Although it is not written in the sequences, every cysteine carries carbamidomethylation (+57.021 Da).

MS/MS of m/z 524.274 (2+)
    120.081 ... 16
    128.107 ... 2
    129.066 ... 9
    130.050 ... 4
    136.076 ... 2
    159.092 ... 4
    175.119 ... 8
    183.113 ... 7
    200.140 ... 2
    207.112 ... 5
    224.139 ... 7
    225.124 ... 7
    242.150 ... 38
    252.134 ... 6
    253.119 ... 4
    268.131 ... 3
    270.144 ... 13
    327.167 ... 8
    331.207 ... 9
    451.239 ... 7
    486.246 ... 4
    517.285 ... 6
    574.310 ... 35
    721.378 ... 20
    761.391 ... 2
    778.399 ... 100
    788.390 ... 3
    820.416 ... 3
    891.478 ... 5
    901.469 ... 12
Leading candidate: (ac)-NLGFGWGVR [high, 99%]
Chemical formula: C49H70N14O12
Calculated monoisotopic mass: 1046.5298 Da
Intensity explained: 80%
Bonds covered: 7 of 8
Protein match: Cholesterol side-chain cleavage enzyme, mitochondrial (CYP11A1, P05108)
Residues: 452-460
Observed mass: 1046.533 Da
Order taken from the database: G7-V8
Interpreted peaks:
    120.081 ... 16 (imm F)
    128.107 ... 2 (?)
    129.066 ... 9 (a(1)+)
    130.050 ... 4 (?)
    136.076 ... 2 (?)
    159.092 ... 4 (imm W)
    175.119 ... 8 (y(1)+)
    183.113 ... 7 (?)
    200.140 ... 2 (?)
    207.112 ... 5 (?)
    224.139 ... 7 (?)
    225.124 ... 7 (?)
    242.150 ... 38 (a(2)+)
    252.134 ... 6 (b(2)-H2O+)
    253.119 ... 4 (b(2)-NH3+)
    268.131 ... 3 (?)
    270.144 ... 13 (b(2)+)
    327.167 ... 8 (b(3)+)
    331.207 ... 9 (y(3)+)
    451.239 ... 7 (?)
    486.246 ... 4 (?)
    517.285 ... 6 (y(4)+)
    574.310 ... 35 (y(5)+)
    721.378 ... 20 (y(6)+)
    761.391 ... 2 (?)
    778.399 ... 100 (y(7)+)
    788.390 ... 3 (?)
    820.416 ... 3 (?)
    891.478 ... 5 (y(8)+)
    901.469 ... 12 (?)

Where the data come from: Organism: Homo sapiens. The protease used was trypsin. Precursor fragmentation: HCD.